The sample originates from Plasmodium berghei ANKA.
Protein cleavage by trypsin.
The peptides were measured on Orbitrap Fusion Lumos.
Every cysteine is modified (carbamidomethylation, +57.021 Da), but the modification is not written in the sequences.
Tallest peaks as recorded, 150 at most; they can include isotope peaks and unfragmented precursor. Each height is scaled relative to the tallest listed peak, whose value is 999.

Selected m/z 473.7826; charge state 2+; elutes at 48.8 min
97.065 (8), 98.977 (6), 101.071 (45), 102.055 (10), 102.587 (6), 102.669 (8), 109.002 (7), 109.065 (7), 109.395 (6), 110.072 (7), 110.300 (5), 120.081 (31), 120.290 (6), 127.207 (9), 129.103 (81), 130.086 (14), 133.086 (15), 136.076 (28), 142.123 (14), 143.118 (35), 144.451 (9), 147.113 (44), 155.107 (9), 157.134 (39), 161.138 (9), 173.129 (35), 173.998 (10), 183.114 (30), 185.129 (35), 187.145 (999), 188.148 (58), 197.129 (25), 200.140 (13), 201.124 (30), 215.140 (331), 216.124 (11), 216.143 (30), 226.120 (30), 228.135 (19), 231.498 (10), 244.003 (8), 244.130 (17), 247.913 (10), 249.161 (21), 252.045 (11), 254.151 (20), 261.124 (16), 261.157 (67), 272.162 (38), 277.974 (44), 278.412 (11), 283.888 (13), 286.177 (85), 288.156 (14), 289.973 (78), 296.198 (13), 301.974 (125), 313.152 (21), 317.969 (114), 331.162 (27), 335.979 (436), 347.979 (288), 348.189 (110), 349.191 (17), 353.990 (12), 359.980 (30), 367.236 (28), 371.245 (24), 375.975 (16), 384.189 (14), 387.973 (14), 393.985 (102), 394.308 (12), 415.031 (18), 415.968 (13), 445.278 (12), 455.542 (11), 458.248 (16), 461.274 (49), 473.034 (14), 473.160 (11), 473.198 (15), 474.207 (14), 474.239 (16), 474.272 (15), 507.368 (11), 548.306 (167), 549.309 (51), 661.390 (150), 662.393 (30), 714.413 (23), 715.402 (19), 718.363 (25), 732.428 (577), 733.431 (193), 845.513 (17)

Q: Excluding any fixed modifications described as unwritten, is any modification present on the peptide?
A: Nope.

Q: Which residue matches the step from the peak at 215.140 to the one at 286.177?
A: Gap: 71.037 | Match: alanine (A) | Residue mass: 71.037

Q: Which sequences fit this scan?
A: TLALSLSNK - 99%

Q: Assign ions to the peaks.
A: 147.113 (y1 +K), 261.157 (y2 +N), 348.189 (y3 +S), 461.274 (y4 +L), 548.306 (y5 +S), 661.390 (y6 +L), 732.428 (y7 +A), 845.513 (y8 +L), 215.140 (b2 +TL), 286.177 (b3 +A), 129.103 (y1-H2O), 130.086 (y1-NH3), 244.130 (y2-NH3), 331.162 (y3-NH3), 714.413 (y7-H2O), 715.402 (y7-NH3), 197.129 (b2-H2O), 187.145 (a2), 157.134 (LA-CO internal), 173.129 (LS-CO internal), 183.114 (LS-H2O internal), 185.129 (LA internal), 201.124 (LS internal), 254.151 (ALS-H2O internal), 272.162 (ALS internal), 288.156 (SLS internal), 188.148 (a2 isotope), 216.143 (b2 isotope), 349.191 (y3 isotope), 549.309 (y5 isotope), 662.393 (y6 isotope), 733.431 (y7 isotope)

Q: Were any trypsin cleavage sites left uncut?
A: It has none.

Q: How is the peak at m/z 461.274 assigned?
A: The ion y4 accounts for m/z 461.274: the last 4 residues (LSNK), charge 1+.

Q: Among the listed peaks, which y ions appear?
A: y1, y2, y3, y4, y5, y6, y7 and y8.

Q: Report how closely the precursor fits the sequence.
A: Using the theoretical m/z of 473.7820, one obtains an error of +1.2 ppm.